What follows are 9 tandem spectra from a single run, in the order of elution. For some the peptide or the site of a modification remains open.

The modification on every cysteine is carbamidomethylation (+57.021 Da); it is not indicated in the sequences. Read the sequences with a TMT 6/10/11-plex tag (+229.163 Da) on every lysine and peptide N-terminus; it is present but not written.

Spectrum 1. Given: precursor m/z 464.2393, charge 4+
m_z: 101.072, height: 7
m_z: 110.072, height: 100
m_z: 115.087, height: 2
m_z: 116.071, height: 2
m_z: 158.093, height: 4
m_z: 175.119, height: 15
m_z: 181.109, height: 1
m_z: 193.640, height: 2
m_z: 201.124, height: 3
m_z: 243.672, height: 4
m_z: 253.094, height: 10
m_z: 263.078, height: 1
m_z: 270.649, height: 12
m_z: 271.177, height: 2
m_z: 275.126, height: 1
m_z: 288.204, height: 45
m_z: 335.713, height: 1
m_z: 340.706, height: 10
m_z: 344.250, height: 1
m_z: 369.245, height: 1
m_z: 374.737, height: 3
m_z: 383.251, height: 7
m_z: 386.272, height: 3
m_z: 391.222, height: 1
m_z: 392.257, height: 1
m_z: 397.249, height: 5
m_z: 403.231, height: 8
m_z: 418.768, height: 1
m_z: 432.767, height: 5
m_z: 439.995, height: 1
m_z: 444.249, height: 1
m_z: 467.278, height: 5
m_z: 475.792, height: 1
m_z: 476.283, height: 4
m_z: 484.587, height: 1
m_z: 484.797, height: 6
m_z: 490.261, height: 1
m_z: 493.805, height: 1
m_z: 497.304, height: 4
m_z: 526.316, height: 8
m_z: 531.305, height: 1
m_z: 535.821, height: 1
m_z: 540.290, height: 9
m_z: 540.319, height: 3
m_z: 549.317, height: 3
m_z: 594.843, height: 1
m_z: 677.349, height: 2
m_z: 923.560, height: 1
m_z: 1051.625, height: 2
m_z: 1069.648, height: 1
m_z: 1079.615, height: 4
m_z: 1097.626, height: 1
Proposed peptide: RQPS(+79.97)IASQHHDIR
How sure: 99%
Cleavages seen: 6 of 12 | Neutral mass: 1852.928 Da
Identified fragments: 101.072 -> imm Q | 110.072 -> imm H | 158.093 -> y1-NH3 | 175.119 -> y1 | 193.640 -> b1++ | 253.094 -> int HD | 270.649 -> y4++ | 271.177 -> y2-NH3 | 275.126 -> int HH | 288.204 -> y2 | 340.706 -> b4-H3PO4++ | 386.272 -> b1 | 397.249 -> b5-H3PO4++ | 403.231 -> y3 | 432.767 -> b6-H3PO4++ | 476.283 -> b7-H3PO4++ | 497.304 -> b2-NH3 | 540.290 -> y4 | 677.349 -> y5 | 1079.615 -> b8-H3PO4

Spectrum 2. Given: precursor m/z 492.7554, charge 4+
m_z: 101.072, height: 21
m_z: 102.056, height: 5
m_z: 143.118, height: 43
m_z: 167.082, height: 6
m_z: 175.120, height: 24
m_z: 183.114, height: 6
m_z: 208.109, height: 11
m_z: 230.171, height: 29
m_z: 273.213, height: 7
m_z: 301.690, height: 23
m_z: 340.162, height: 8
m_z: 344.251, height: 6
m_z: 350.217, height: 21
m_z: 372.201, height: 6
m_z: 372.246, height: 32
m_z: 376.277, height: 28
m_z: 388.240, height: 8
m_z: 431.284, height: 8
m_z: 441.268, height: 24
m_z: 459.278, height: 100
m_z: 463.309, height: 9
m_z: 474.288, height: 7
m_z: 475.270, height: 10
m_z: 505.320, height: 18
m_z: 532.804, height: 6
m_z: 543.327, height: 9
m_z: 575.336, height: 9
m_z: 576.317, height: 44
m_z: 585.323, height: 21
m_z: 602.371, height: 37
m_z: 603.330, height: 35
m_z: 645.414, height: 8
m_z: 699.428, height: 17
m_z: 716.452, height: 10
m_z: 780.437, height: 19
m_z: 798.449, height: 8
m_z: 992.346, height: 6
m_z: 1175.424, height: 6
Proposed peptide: AASPYSQRPAS(+79.97)PTAVR
How sure: 70%
Lower-ranked matches: AASPYS(+79.97)QRPASPTAVR - 10%; AASPY(+79.97)SQRPASPTAVR - 5%
Neutral mass: 1966.992 Da
Identified fragments (first sequence): 101.072 -> imm Q | 175.120 -> y1 | 230.171 -> cleaved tag | 273.213 -> a1 | 344.251 -> a2 | 372.201 -> int SQR | 372.246 -> b2 | 431.284 -> a3 | 441.268 -> b3-H2O | 459.278 -> b3 | 532.804 -> y10-H3PO4++ | 543.327 -> y5 | 576.317 -> y11-H3PO4++ | 585.323 -> b9-H2O++ | 780.437 -> y8-H3PO4
Further peaks fit a co-eluting peptide: GTSQVS(+79.97)SPSQPPEK [z=4] - 376.277 -> y1 | 388.240 -> b2 | 475.270 -> b3 | 505.320 -> y2 | 602.371 -> y3 | 603.330 -> b4 | 699.428 -> y4

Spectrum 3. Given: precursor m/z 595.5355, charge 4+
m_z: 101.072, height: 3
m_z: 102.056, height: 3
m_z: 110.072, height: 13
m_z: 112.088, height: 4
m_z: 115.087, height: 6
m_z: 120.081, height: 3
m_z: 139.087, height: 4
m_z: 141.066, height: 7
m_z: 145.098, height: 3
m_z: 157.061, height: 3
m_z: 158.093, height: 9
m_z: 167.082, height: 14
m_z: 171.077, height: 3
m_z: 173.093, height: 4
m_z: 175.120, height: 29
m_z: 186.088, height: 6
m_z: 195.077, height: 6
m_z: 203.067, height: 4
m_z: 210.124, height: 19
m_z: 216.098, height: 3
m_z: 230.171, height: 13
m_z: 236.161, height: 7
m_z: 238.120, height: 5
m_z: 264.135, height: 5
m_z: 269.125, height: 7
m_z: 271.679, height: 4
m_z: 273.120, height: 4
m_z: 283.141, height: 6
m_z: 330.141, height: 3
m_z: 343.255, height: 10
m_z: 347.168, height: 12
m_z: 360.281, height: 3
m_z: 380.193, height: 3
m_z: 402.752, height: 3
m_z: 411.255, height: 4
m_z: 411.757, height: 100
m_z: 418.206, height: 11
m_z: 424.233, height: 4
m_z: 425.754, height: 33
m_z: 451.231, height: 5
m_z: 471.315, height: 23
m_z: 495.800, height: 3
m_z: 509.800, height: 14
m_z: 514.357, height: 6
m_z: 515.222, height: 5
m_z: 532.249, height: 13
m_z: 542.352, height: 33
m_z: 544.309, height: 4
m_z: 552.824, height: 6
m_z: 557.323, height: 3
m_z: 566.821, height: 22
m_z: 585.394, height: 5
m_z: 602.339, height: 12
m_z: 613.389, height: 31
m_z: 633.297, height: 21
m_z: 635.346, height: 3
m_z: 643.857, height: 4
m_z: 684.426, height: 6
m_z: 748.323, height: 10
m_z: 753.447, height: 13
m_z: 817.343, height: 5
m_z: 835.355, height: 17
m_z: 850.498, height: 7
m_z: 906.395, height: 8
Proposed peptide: IQAAAS(+79.97)PPANATAASDTNAGDR
How sure: 99%
Cleavages seen: 13 of 21 | Neutral mass: 2378.113 Da
Identified fragments: 101.072 -> imm Q | 112.088 -> imm R-NH3 | 145.098 -> int AT-CO | 158.093 -> y1-NH3 | 173.093 -> int AT | 175.120 -> y1 | 186.088 -> int AN | 203.067 -> int SD | 216.098 -> int TN | 230.171 -> cleaved tag | 273.120 -> y2-NH3 | 283.141 -> int PAN | 330.141 -> y3-NH3 | 343.255 -> b1 | 347.168 -> y3 | 380.193 -> int PPAN | 418.206 -> y4 | 451.231 -> int PPANA | 471.315 -> b2 | 514.357 -> a3 | 515.222 -> y5-NH3 | 532.249 -> y5 | 542.352 -> b3 | 585.394 -> a4 | 613.389 -> b4 | 633.297 -> y6 | 684.426 -> b5 | 748.323 -> y7 | 753.447 -> b6-H3PO4 | 817.343 -> y8-H2O | 835.355 -> y8 | 850.498 -> b7-H3PO4 | 906.395 -> y9

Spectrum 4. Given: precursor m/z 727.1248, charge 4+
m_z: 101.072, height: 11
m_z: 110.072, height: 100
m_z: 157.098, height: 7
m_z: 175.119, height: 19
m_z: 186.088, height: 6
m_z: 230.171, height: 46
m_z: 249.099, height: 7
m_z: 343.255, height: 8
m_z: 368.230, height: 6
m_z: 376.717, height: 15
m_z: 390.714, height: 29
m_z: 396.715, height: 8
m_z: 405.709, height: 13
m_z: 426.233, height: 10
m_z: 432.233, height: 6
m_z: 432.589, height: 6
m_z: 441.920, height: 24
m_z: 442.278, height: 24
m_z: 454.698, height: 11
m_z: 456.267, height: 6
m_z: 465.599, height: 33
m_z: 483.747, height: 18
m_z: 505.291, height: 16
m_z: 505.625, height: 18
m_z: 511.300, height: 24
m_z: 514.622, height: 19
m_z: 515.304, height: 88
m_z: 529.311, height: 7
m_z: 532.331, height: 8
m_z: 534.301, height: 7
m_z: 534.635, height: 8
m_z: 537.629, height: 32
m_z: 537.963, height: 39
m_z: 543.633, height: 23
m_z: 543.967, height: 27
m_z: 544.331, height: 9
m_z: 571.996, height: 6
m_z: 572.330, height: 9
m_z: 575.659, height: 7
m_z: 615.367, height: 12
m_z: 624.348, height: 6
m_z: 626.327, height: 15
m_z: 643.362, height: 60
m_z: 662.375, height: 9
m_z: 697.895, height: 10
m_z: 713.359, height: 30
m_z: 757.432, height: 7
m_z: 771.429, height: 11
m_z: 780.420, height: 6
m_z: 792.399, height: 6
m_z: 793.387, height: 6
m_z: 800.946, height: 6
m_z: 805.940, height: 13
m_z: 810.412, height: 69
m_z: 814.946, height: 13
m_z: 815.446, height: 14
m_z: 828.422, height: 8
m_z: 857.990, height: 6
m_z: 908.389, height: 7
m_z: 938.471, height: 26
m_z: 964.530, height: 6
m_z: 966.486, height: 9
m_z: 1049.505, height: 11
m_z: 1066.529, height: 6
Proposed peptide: LGDQHADKAFSIQGAPSDS(+79.97)GPLR
How sure: 90%
Lower-ranked matches: LGDQHADKAFSIQGAPS(+79.97)DSGPLR - 10%
Cleavages seen: 13 of 22 | Neutral mass: 2904.470 Da
Identified fragments (first sequence): 101.072 -> imm Q | 110.072 -> imm H | 175.119 -> y1 | 186.088 -> int QG | 230.171 -> cleaved tag | 343.255 -> b1 | 368.230 -> y3-NH3 | 390.714 -> b5++ | 405.709 -> y8-H3PO4++ | 426.233 -> b6++ | 441.920 -> b8+++ | 442.278 -> y4 | 454.698 -> y8++ | 465.599 -> b9+++ | 483.747 -> b7++ | 511.300 -> y5-H3PO4 | 514.622 -> b10+++ | 515.304 -> b3 | 543.633 -> b11+++ | 543.967 -> b11+++ isotope | 544.331 -> int ADK | 615.367 -> a4 | 643.362 -> b4 | 662.375 -> b8++ | 697.895 -> b9++ | 713.359 -> y7-H3PO4 | 771.429 -> b10++ | 780.420 -> b5 | 805.940 -> b11-H2O++ | 810.412 -> y8-H3PO4 | 814.946 -> b11++ | 815.446 -> b11++ isotope | 908.389 -> y8 | 938.471 -> y10-H3PO4 | 966.486 -> b7 | 1066.529 -> y11-H3PO4

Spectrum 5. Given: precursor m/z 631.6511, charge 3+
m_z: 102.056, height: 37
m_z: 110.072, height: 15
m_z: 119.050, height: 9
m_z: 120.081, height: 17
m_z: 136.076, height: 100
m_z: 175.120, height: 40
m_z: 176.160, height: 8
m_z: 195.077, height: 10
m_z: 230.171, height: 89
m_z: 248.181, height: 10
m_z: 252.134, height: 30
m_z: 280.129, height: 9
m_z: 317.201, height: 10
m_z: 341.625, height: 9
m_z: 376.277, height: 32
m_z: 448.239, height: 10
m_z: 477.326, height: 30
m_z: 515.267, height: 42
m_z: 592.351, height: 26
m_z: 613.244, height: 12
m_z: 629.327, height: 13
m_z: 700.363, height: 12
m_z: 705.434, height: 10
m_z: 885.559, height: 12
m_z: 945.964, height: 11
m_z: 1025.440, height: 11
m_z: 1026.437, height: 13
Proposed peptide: SS(+79.97)EPSIDYLDTK
How sure: 95%
Cleavages seen: 7 of 11 | Neutral mass: 1891.931 Da
Identified fragments: 102.056 -> imm E | 136.076 -> imm Y | 230.171 -> cleaved tag | 317.201 -> b1 | 376.277 -> y1 | 477.326 -> y2 | 515.267 -> b3-H3PO4 | 592.351 -> y3 | 613.244 -> b3 | 705.434 -> y4 | 1025.440 -> b7 | 1026.437 -> b7 isotope

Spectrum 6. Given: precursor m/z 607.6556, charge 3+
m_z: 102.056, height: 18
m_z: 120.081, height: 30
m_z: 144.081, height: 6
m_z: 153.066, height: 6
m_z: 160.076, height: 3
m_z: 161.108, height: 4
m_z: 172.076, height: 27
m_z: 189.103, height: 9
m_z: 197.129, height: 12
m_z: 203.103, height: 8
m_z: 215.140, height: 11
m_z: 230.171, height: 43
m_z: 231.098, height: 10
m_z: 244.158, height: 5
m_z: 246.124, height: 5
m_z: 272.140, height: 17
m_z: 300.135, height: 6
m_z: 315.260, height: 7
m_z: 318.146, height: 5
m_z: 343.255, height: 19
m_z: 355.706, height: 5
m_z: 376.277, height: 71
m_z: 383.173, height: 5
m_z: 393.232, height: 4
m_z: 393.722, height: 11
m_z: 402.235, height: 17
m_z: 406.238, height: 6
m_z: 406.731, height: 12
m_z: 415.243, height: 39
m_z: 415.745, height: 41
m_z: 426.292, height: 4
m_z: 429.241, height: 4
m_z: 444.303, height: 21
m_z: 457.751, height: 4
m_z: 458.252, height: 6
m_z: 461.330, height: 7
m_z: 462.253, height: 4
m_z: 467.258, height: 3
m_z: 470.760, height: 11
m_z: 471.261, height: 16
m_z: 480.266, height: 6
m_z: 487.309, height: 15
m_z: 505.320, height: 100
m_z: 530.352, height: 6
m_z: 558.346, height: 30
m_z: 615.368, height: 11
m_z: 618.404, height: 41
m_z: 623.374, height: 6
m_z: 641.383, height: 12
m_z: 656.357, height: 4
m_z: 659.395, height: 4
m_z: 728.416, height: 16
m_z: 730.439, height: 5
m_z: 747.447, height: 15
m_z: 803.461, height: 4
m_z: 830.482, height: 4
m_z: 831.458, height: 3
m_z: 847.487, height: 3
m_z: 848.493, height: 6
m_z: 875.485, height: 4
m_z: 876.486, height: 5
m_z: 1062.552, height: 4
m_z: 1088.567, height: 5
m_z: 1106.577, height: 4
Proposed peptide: LTNTS(+79.97)FTEIEK
How sure: 85%
Lower-ranked matches: LTNT(+79.97)SFTEIEK - 10%
Cleavages seen: 9 of 10 | Neutral mass: 1819.945 Da
Identified fragments (first sequence): 102.056 -> imm E | 120.081 -> imm F | 203.103 -> int TE-CO | 230.171 -> cleaved tag | 231.098 -> int TE | 244.158 -> y2-H2O++ | 315.260 -> a1 | 343.255 -> b1 | 376.277 -> y1 | 415.745 -> y5-H2O++ | 426.292 -> b2-H2O | 444.303 -> b2 | 487.309 -> y2-H2O | 505.320 -> y2 | 530.352 -> a3 | 558.346 -> b3 | 618.404 -> y3 | 641.383 -> b4-H2O | 659.395 -> b4 | 728.416 -> b5-H3PO4 | 747.447 -> y4 | 830.482 -> y5-H2O | 848.493 -> y5 | 875.485 -> b6-H3PO4

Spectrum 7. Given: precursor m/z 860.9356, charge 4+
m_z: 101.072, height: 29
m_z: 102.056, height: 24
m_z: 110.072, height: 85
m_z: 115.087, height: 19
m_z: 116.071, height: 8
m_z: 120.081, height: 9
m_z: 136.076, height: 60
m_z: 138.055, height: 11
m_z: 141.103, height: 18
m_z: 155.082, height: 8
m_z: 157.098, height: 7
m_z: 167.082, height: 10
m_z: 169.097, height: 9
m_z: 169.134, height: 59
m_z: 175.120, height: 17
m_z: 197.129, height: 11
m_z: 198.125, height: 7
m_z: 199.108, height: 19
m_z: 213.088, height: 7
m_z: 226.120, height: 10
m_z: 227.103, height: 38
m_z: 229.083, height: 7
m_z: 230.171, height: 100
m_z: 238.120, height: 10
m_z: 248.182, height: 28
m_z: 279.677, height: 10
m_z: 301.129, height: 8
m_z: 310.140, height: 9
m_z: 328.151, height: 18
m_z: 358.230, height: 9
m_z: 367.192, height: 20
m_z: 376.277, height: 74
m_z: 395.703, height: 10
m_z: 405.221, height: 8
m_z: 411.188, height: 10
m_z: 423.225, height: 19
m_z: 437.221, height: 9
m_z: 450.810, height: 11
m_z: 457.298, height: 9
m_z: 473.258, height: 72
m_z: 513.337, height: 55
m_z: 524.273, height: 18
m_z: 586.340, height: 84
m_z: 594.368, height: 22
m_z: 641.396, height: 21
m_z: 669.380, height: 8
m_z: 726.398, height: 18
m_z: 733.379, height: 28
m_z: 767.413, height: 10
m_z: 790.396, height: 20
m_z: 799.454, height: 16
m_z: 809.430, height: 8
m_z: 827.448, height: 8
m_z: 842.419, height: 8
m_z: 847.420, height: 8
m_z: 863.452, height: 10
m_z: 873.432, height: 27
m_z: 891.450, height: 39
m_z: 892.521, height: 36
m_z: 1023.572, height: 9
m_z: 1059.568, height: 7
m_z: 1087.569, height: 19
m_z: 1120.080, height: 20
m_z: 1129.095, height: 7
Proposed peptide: QDIM(+15.99)GTPVPETTLYHTFQQSS(+79.97)LQHK
How sure: 25%
Lower-ranked matches: QDIM(+15.99)GTPVPETTLYHTFQQS(+79.97)SLQHK - 15%; QDIM(+15.99)GTPVPETTLY(+79.97)HTFQQSSLQHK - 15%; QDIM(+15.99)GTPVPETTLYHT(+79.97)FQQSSLQHK - 10%
Neutral mass: 3439.713 Da
Identified fragments (first sequence): 101.072 -> imm Q | 102.056 -> imm E | 110.072 -> imm H | 120.081 -> imm F | 136.076 -> imm Y | 169.134 -> int PV-CO | 197.129 -> int PV | 199.108 -> int TP | 227.103 -> int PE | 230.171 -> cleaved tag | 301.129 -> int YH | 310.140 -> int PET-H2O | 328.151 -> int PET | 358.230 -> b1 | 376.277 -> y1 | 423.225 -> int PVPE | 473.258 -> b2 | 513.337 -> y2 | 524.273 -> int PVPET | 586.340 -> b3 | 641.396 -> y3 | 669.380 -> b4-CH4SO | 726.398 -> b5-CH4SO | 733.379 -> b4 | 790.396 -> b5 | 827.448 -> b6-CH4SO | 863.452 -> a6 | 873.432 -> b6-H2O | 891.450 -> b6 | 1023.572 -> b8-CH4SO | 1059.568 -> a8 | 1087.569 -> b8

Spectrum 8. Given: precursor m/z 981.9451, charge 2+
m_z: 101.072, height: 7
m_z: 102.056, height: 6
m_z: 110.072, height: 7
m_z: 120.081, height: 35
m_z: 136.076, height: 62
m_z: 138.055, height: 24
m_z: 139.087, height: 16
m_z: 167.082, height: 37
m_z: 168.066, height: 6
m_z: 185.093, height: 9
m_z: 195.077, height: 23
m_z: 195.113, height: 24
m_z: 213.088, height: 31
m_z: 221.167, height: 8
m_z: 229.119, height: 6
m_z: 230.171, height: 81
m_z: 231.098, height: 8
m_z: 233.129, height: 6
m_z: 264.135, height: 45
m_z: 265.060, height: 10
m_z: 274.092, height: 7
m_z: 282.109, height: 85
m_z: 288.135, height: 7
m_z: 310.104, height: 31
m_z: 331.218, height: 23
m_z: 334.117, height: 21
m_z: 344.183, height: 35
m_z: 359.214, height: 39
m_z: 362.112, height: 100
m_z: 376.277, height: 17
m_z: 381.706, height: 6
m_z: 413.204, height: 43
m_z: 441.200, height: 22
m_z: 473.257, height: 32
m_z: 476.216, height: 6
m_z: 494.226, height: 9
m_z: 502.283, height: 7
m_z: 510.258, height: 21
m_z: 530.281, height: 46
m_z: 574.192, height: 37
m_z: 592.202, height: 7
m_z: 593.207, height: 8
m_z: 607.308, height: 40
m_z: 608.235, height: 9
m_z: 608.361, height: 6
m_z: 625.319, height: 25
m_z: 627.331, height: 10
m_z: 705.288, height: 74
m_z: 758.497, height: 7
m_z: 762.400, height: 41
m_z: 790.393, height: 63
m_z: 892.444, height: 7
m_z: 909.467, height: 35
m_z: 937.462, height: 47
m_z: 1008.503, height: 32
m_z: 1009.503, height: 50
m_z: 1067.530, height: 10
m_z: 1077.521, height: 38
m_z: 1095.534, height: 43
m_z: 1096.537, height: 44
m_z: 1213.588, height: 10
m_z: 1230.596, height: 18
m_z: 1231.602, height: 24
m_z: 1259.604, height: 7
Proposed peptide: ENGPYFASYPPS(+79.97)PDL
How sure: 99%
Cleavages seen: 11 of 14 | Neutral mass: 1961.876 Da
Identified fragments: 102.056 -> imm E | 120.081 -> imm F | 136.076 -> imm Y | 185.093 -> int PD-CO | 195.113 -> int PP | 213.088 -> int PD | 229.119 -> y2-H2O | 230.171 -> cleaved tag | 265.060 -> int PS(+79.97) | 331.218 -> a1 | 344.183 -> y3 | 359.214 -> b1 | 362.112 -> int PPS(+79.97) | 413.204 -> y4-H3PO4 | 473.257 -> b2 | 502.283 -> a3 | 510.258 -> y5-H3PO4 | 530.281 -> b3 | 574.192 -> int PPS(+79.97)PD | 607.308 -> y6-H3PO4 | 608.235 -> y5 | 627.331 -> b4 | 705.288 -> y6 | 762.400 -> a5 | 790.393 -> b5 | 909.467 -> a6 | 937.462 -> b6 | 1008.503 -> b7 | 1077.521 -> b8-H2O | 1095.534 -> b8 | 1096.537 -> b8 isotope

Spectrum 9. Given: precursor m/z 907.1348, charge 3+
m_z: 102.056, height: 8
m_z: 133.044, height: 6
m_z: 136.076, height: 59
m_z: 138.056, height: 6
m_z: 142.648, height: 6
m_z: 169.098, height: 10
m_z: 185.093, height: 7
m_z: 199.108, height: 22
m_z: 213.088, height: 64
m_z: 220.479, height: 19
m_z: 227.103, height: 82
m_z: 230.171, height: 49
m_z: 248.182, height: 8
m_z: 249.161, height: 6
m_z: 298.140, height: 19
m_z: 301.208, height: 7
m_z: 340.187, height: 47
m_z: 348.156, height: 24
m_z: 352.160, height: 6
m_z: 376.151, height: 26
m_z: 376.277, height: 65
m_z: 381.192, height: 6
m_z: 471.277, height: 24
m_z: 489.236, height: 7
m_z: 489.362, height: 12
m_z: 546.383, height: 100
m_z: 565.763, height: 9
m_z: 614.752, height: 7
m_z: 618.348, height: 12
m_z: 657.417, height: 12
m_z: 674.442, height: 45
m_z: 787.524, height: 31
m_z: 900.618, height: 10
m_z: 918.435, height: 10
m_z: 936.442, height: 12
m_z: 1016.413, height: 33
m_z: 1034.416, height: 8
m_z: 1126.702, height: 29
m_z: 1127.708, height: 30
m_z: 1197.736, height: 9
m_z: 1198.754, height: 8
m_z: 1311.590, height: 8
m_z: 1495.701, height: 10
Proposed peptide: AST(+79.97)FCGTPDYIAPEILQGLK
How sure: 55%
Lower-ranked matches: AS(+79.97)TFCGTPDYIAPEILQGLK - 40%
Neutral mass: 2718.383 Da
Identified fragments (first sequence): 102.056 -> imm E | 133.044 -> imm C(cam) | 136.076 -> imm Y | 169.098 -> int AP | 185.093 -> int PD-CO | 199.108 -> int TP | 213.088 -> int PD | 227.103 -> int PE | 230.171 -> cleaved tag | 298.140 -> int APE | 301.208 -> b1 | 340.187 -> int PEI | 376.151 -> int PDY | 376.277 -> y1 | 471.277 -> b3-H3PO4 | 489.236 -> int PDYI | 489.362 -> y2 | 546.383 -> y3 | 618.348 -> b4-H3PO4 | 657.417 -> y4-NH3 | 674.442 -> y4 | 787.524 -> y5 | 900.618 -> y6 | 936.442 -> b7-H3PO4 | 1016.413 -> b7-H2O | 1034.416 -> b7 | 1126.702 -> y8 | 1127.708 -> y8 isotope | 1197.736 -> y9 | 1311.590 -> b10-H3PO4 | 1495.701 -> b12-H3PO4

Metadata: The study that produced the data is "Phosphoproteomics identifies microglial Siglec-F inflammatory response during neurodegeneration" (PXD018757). The sample analysed here came from Mus musculus. Urea lysis, trypsin digestion, TMT 6/10-plex labelling, pTyr IP plus IMAC, pSer/pThr motif IP, high-pH fractionation, Fe-NTA; nanoLC-MS/MS on Q Exactive Plus/HF-X Orbitrap, HCD. Sample conditions: method: TMT labelled, phosphopeptide enrichment, LC-MS/MS. The peptides come from proteins digested with trypsin. Frag. method: HCD.